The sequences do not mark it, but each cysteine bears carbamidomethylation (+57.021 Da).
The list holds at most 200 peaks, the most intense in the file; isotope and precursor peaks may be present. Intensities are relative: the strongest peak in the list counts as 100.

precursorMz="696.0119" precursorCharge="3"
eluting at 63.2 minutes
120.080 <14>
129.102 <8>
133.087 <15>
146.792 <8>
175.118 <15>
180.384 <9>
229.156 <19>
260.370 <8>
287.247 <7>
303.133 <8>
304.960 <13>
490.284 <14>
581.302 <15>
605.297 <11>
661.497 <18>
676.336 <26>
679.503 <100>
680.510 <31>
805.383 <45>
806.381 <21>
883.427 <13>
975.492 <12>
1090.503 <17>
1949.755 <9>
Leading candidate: TAHSAISSQLDGIEADLMAR
Estimated confidence: 90%
Mods: none
Mass error: -1.1 ppm
Matched intensity: 42%
Bond coverage: 9 of 19
Order not shown by the fragments: T1-I6, S7-Q9, G12-I13, L17-A19
Identified fragments:
y7: 805.383
y6: 676.336
y7 13C: 806.381
y10: 1090.503
b6: 581.302
y1: 175.118
y4: 490.284
b9: 883.427
y9: 975.492
y5: 605.297

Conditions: Derived from Mycobacterium tuberculosis. The sample: material: cells; medium: Middlebrook 7H9 with OADC; extract: whole-cell lysate, in-gel trypsin digest. Protease: trypsin. Spectrometer: Q Exactive.